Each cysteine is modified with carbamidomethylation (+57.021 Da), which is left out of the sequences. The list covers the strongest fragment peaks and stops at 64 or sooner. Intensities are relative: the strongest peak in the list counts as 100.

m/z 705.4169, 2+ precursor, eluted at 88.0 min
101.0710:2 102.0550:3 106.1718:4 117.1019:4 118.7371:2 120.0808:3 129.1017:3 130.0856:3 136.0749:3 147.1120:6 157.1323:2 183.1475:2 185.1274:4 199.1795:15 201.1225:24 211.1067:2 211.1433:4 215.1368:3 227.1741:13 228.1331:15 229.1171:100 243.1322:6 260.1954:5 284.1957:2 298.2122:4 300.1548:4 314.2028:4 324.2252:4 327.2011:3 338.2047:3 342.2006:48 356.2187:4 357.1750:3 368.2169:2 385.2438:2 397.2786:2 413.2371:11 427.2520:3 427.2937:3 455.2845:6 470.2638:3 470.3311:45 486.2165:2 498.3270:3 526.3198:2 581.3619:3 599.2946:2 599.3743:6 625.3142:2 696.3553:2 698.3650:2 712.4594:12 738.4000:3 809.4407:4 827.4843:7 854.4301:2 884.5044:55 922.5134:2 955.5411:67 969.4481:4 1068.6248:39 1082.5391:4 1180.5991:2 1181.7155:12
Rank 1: VEILAGDIEPLLK, probability 0.99
PTMs: none
Calculated monoisotopic mass: 1408.8177 Da
Explained intensity: 85%
Backbone bonds with an ion: 10 of 12
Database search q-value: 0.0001
Assignments:
101.0710 2 ?
102.0550 3 immonium E
106.1718 4 ?
117.1019 4 ?
118.7371 2 ?
120.0808 3 ?
129.1017 3 y1-H2O
130.0856 3 y1-NH3
136.0749 3 ?
147.1120 6 y1
157.1323 2 internal LA-CO
183.1475 2 internal PL-CO
185.1274 4 internal LA
199.1795 15 internal IL-CO
201.1225 24 a2
211.1067 2 b2-H2O
211.1433 4 internal PL
215.1368 3 internal EI-CO
227.1741 13 internal IL
228.1331 15 ?
229.1171 100 b2
243.1322 6 internal EI
260.1954 5 y2
284.1957 2 ?
298.2122 4 internal ILA
300.1548 4 ?
314.2028 4 a3
324.2252 4 internal PLL
327.2011 3 ?
338.2047 3 internal EIL-H2O
342.2006 48 b3
356.2187 4 internal EIL
357.1750 3 internal LAGD
368.2169 2 ?
385.2438 2 ?
397.2786 2 ?
413.2371 11 ?
427.2520 3 internal EILA
427.2937 3 ?
455.2845 6 b4
470.2638 3 ?
470.3311 45 y4
486.2165 2 ?
498.3270 3 a5
526.3198 2 b5
581.3619 3 y5-H2O
599.2946 2 ?
599.3743 6 y5
625.3142 2 ?
696.3553 2 ?
698.3650 2 b7
712.4594 12 y6
738.4000 3 ?
809.4407 4 ?
827.4843 7 y7
854.4301 2 ?
884.5044 55 y8
922.5134 2 ?
955.5411 67 y9
969.4481 4 ?
1068.6248 39 y10
1082.5391 4 ?
1180.5991 2 ?
1181.7155 12 y11

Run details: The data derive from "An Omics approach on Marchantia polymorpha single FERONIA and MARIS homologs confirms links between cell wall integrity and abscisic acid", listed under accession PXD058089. The sample material stems from Marchantia polymorpha. Sample conditions: run type: fraction series; material: thallus with rhizoids; pooled conditions: Tak-1, Tak-2, Mpfer-1, Mpmri-1; extract: strong cation exchange fractionation; fraction: SCX fraction 6. Peptides were generated by digestion with trypsin. These are HCD spectra acquired on Q Exactive Plus.